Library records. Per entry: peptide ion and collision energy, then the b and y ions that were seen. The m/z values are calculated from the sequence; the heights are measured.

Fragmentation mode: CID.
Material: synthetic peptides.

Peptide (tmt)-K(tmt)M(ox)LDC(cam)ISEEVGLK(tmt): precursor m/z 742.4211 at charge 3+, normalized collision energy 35
add_peak(376.276, 33) "y1"
add_peak(481.791, 33) "b4++"
add_peak(489.360, 17) "y2"
add_peak(546.381, 89) "y3"
add_peak(561.806, 17) "b5++"
add_peak(618.348, 33) "b6++"
add_peak(645.450, 39) "y4"
add_peak(661.864, 17) "b7++"
add_peak(726.386, 28) "b8++"
add_peak(774.492, 22) "y5"
add_peak(790.907, 100) "b9++"
add_peak(840.441, 61) "b10++"
add_peak(868.952, 44) "b11++"
add_peak(903.535, 11) "y6"
add_peak(925.494, 28) "b12++"
add_peak(990.567, 28) "y7"
add_peak(1263.682, 22) "y9"

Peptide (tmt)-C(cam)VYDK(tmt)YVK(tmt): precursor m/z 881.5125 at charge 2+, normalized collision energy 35
add_peak(376.276, 24) "y1"
add_peak(390.201, 16) "b1"
add_peak(475.344, 10) "y2"
add_peak(489.269, 11) "b2"
add_peak(498.336, 73) "y4++"
add_peak(555.850, 3) "y5++"
add_peak(562.812, 4) "b5++"
add_peak(637.381, 5) "y6++"
add_peak(638.407, 14) "y3"
add_peak(644.344, 15) "b6++"
add_peak(652.333, 10) "b3"
add_peak(686.916, 10) "y7++"
add_peak(693.878, 15) "b7++"
add_peak(767.360, 100) "b4"
add_peak(995.665, 91) "y4"
add_peak(1110.692, 13) "y5"
add_peak(1124.617, 11) "b5"
add_peak(1273.756, 18) "y6"
add_peak(1287.681, 13) "b6"
add_peak(1372.824, 9) "y7"
add_peak(1386.749, 21) "b7"

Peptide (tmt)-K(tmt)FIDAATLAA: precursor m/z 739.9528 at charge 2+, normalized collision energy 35
add_peak(517.298, 6) "y6"
add_peak(552.845, 17) "b6++"
add_peak(587.428, 4) "b1"
add_peak(603.368, 53) "b7++"
add_peak(632.325, 2) "y7"
add_peak(659.910, 69) "b8++"
add_peak(695.429, 100) "b9++"
add_peak(847.581, 2) "b3"
add_peak(962.608, 4) "b4"
add_peak(1033.645, 2) "b5"
add_peak(1104.682, 6) "b6"
add_peak(1205.729, 3) "b7"